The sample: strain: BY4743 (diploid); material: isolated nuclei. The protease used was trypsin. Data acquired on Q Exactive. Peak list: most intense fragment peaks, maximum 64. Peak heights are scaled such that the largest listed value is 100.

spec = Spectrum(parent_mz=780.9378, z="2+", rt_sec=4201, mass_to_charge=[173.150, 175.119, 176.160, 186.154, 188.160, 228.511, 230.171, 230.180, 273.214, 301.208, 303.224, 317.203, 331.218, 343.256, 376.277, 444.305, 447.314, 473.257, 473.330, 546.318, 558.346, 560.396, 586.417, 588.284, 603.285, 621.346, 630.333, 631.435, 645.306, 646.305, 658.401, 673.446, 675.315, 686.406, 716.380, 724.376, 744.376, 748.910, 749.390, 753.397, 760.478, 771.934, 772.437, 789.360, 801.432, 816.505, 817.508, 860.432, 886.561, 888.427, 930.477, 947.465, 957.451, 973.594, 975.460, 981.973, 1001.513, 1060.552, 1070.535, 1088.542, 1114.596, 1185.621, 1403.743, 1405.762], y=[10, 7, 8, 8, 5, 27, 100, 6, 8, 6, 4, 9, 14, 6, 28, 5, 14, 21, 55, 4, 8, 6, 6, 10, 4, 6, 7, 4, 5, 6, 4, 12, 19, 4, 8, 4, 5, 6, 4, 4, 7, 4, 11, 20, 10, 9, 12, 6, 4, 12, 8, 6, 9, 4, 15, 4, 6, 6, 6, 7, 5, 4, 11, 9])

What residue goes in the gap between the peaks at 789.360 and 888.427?
The gap amounts to 99.067; the matching residue is valine (V) at residue mass 99.068.

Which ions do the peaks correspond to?
376.277 y1 +K(+229.16), 473.330 y2 +P, 586.417 y3 +L, 673.446 y4 +S, 886.561 y6 +NV, 301.208 b1 +(+229.16)-A, 473.257 b3 +GD, 675.315 b5 +SD, 789.360 b6 +N, 888.427 b7 +V, 975.460 b8 +S, 1088.542 b9 +L, 957.451 b8-H2O, 1070.535 b9-H2O, 273.214 a1, 860.432 a7, 947.465 a8, 1060.552 a9, 771.934 p-H2O++, 230.171 whole tag

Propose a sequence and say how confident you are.
(+229.16)-AGDSDNVSLPK(+229.16) (prob. 0.98)

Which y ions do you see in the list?
y1, y2, y3, y4 and y6.

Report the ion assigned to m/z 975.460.
m/z 975.460 represents b8, namely the first 8 residues (AGDSDNVS), charge 1+.

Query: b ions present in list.
b1, b3, b5, b6, b7, b8 and b9.